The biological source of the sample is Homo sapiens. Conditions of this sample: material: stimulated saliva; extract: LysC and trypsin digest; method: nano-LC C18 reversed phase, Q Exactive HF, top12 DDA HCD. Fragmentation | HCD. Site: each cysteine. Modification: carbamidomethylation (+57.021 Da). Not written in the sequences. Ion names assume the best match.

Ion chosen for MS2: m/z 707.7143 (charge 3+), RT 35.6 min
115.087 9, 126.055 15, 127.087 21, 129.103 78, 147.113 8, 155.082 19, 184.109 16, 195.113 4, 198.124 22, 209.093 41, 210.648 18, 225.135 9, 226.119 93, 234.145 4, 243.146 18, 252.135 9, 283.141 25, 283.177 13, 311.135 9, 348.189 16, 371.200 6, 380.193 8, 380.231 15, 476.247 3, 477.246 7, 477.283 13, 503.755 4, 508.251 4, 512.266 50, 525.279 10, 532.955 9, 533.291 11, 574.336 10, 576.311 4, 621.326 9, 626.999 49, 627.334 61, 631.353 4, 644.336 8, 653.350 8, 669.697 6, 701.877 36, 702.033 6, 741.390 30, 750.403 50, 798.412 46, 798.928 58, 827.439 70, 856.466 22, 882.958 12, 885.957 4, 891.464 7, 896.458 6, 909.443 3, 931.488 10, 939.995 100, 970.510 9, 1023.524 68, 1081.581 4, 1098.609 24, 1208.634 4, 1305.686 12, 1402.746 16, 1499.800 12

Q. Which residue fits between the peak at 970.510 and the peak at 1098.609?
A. The separation is 128.099, consistent with lysine (K) at residue mass 128.095.

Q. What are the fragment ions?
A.
internal GP-CO: 127.087
y1-H2O: 129.103
y1: 147.113
internal GP: 155.082
internal PP: 195.113
b2-H2O: 225.135
b2-NH3: 226.119
y2: 234.145
b2: 243.146
internal GPP: 252.135
internal PQG: 283.141
internal PGK: 283.177
y4: 348.189
y8++: 371.200
internal PQGP: 380.193
internal PPGK: 380.231
y5: 476.247
b10-NH3++: 477.246
internal PPPGK: 477.283
y11-NH3++: 503.755
b5-NH3: 508.251
y11++: 512.266
b5: 525.279
internal PPPPGK: 574.336
y12++: 576.311
y20+++: 626.999
y20+++ isotope: 627.334
y7: 644.336
y14++: 653.350
y21+++: 669.697
y15++: 701.877
parent-NH3+++: 702.033
y8: 741.390
y16++: 750.403
y9: 798.412
y17++: 798.928
y18++: 827.439
y19-NH3++: 882.958
y19++: 891.464
b9-NH3: 896.458
y10-NH3: 909.443
y20-NH3++: 931.488
y20++: 939.995
b10: 970.510
y11: 1023.524
b11-NH3: 1081.581
b11: 1098.609
y13: 1208.634
y14: 1305.686
y15: 1402.746
y16: 1499.800

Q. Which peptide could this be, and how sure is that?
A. NKPQGPPPPGKPQGPPAQGGSK - very strong, 99%